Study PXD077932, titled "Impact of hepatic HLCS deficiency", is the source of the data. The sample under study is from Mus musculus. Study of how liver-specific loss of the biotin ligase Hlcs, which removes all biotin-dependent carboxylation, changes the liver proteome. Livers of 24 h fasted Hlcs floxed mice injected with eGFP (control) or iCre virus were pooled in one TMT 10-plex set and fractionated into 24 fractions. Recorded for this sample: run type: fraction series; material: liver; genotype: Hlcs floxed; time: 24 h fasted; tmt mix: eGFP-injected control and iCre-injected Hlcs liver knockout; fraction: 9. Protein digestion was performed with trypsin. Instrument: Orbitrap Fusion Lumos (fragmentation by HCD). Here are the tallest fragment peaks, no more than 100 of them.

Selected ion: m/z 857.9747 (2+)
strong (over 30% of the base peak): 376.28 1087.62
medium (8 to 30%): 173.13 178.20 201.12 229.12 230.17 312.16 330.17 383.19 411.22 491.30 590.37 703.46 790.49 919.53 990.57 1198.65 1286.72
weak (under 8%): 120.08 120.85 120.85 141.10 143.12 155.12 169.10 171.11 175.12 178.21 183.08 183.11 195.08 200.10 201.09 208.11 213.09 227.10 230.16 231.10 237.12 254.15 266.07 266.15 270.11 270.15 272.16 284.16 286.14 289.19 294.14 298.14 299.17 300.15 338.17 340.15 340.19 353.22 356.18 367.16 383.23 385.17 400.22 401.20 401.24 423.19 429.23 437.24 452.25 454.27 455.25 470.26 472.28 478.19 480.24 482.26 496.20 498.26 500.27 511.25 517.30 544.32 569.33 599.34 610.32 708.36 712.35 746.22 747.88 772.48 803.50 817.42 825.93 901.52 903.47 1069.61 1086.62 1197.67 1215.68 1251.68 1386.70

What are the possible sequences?
* VETVAQPAESLVDK(+229.16) | very high, 99%

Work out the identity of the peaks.
y8 = 1087.62; y1 = 376.28; b3-H2O = 312.16; y3 = 590.37; y2 = 491.30; b3 = 330.17; y5 = 790.49; tag ion = 230.17; b2 = 229.12; a2 = 201.12; y6 = 919.53; y7 = 990.57; y4 = 703.46; b4-H2O = 411.22; y9-NH3 = 1198.65; y10 = 1286.72; internal ETVA = 401.20; y9-H2O^2 = 599.34; internal ET-H2O = 213.09; internal AQ = 200.10; internal PAE = 298.14; y8-H2O = 1069.61; internal PAES = 385.17; internal VAQ = 299.17; y9 = 1215.68; internal TVA = 272.16; internal TVA-H2O = 254.15; b5-H2O = 482.26; internal PAESL = 498.26; internal PA = 169.10; y6-H2O = 901.52; internal VA = 171.11; y9-H2O = 1197.67; b4 = 429.23; internal PA-CO = 141.10; b5 = 500.27; a4 = 401.24; internal ET = 231.10; internal TVAQ = 400.22; internal VA-CO = 143.12; internal AE = 201.09; internal AE-H2O = 183.08; y8^2 = 544.32; y5-H2O = 772.48; a5 = 472.28; b7-NH3 = 708.36; b6-H2O = 610.32

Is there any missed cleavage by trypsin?
None.